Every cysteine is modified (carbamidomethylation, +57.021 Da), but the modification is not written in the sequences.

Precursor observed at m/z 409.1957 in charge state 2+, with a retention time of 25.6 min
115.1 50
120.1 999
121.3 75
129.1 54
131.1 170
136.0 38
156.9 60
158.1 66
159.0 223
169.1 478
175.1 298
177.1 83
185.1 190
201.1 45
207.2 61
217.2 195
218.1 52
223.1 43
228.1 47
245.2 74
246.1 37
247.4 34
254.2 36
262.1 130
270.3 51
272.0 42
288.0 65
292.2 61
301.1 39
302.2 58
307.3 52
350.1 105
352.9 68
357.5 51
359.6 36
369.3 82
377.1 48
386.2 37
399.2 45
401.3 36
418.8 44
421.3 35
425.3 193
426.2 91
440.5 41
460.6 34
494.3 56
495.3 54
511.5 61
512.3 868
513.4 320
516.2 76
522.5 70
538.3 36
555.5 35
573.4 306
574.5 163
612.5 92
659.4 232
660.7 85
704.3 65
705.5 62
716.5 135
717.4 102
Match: TGFSYSR (confident, 99%)
Modified residues: none
Molecular formula: C36H52N10O12
Theoretical neutral mass: 816.3766 Da
Precursor mass error: +0.3 ppm
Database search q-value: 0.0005
Observed mass: 816.377 Da
Order taken from the database: none
What each peak is: 120.1 -> imm(F), 131.1 -> a2, 136.0 -> imm(Y), 158.1 -> y1-NH3, 159.0 -> b2, 175.1 -> y1, 245.2 -> y2-NH3, 262.1 -> y2, 425.3 -> y3, 494.3 -> y4-H2O, 512.3 -> y4, 513.4 -> y4+i, 538.3 -> b5-H2O, 659.4 -> y5, 716.5 -> y6

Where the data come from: This sample is of Methylorubrum extorquens PA1 origin. Cleavage enzyme: trypsin. Fragmentation: HCD; instrument: Orbitrap Fusion. Fragment tolerance: 0.5 m/z.